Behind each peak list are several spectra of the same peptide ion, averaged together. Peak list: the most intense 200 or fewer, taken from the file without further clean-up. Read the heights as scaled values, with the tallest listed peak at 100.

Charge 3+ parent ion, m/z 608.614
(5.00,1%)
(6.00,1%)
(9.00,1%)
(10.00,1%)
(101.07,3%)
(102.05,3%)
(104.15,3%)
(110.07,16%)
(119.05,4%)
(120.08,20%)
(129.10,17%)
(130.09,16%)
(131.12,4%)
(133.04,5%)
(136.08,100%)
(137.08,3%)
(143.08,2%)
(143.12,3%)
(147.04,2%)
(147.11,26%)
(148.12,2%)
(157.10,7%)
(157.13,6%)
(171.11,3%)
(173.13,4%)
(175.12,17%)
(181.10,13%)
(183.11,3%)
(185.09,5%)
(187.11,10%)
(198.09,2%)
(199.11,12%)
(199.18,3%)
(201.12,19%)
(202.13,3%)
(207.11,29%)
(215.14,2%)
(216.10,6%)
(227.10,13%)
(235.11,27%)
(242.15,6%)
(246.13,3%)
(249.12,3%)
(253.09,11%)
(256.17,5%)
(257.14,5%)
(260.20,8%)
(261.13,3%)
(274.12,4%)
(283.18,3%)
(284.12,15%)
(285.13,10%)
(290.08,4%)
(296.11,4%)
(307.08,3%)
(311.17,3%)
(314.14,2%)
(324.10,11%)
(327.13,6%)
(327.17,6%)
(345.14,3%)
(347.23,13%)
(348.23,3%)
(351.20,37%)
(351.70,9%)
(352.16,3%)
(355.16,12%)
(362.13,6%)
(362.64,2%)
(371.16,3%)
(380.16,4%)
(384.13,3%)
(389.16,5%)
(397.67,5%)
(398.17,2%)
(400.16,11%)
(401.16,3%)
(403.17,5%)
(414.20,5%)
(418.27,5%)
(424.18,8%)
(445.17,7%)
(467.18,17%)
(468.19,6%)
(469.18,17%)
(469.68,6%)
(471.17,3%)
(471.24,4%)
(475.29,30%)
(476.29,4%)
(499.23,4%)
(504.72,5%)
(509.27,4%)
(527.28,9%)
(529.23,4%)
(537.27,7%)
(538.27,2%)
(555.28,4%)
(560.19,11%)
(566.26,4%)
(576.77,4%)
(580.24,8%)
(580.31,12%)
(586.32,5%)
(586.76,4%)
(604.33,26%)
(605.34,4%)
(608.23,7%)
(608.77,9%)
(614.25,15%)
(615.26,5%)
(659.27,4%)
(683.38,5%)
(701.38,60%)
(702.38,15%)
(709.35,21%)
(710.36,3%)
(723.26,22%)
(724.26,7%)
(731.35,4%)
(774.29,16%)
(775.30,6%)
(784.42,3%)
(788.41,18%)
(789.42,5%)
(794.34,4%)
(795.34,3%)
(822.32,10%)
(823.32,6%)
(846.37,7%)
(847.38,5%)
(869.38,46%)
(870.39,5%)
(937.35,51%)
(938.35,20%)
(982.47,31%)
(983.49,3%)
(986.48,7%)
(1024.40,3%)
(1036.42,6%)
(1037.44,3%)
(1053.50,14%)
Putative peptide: YC(cam)FHDVDVSPEGASLK [high]
Mods: carbamidomethylation on C2
Calculated monoisotopic mass: 1822.8196 Da
Protein: Xylose isomerase (xylA, P00944)
Residues: 98-113
Ions assigned: 136.08 -> imm. Y, 701.38 -> y(7), 937.35 -> b(7), 351.20 -> y(7)++, 475.29 -> y(5), 147.11 -> y(1), 604.33 -> y(6), 723.26 -> b(5), 120.08 -> imm. F, 938.35 -> b(7) 13C, 201.12 -> y(4)-NH3++, 788.41 -> y(8), 469.18 -> b(7)++, 467.18 -> internal-HDVD, 129.10 -> y(1)-H2O, 110.07 -> imm. H, 130.09 -> y(1)-NH3, 702.38 -> y(7) 13C, 284.12 -> internal-PEG, 347.23 -> y(3), 227.10 -> internal-PE, 199.11 -> internal-PE-CO, 355.16 -> internal-PEGA, 400.16 -> internal-FHD, 324.10 -> b(2), 560.19 -> internal-C(cam)FHD, 253.09 -> internal-HD, 822.32 -> b(6), 285.13 -> internal-FH, 187.11 -> internal-VS, 351.70 -> y(7)++ 13C, 260.20 -> y(2), 157.10 -> internal-SP-CO, 445.17 -> internal-C(cam)FH, 724.26 -> b(5) 13C, 1036.42 -> b(8), 823.32 -> b(6) 13C, 362.13 -> b(5)++, 216.10 -> internal-GAS, 469.68 -> b(7)++ 13C, 468.19 -> internal-HDVD 13C, 586.32 -> y(6)-H2O, 418.27 -> y(4), 257.14 -> internal-FH-CO, 683.38 -> y(7)-H2O, 133.04 -> imm. C(cam), 789.42 -> y(8) 13C, 185.09 -> internal-SP, 476.29 -> y(5) 13C, 499.23 -> internal-FHDV, 605.34 -> y(6) 13C, 555.28 -> internal-PEGASL, 794.34 -> a(6), 296.11 -> a(2), 137.08 -> imm. Y 13C, 345.14 -> internal-EGAS, 471.17 -> b(3), 348.23 -> y(3) 13C, 352.16 -> internal-HDV, 1037.44 -> b(8) 13C, 401.16 -> internal-FHD 13C, 371.16 -> internal-SPEG, 795.34 -> a(6) 13C, 102.05 -> imm. E, 198.09 -> internal-GAS-H2O, 362.64 -> b(5)++ 13C, 314.14 -> internal-SPE, 148.12 -> y(1) 13C

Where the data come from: The sample was obtained from Escherichia coli. For these spectra the fragmentation method was HCD.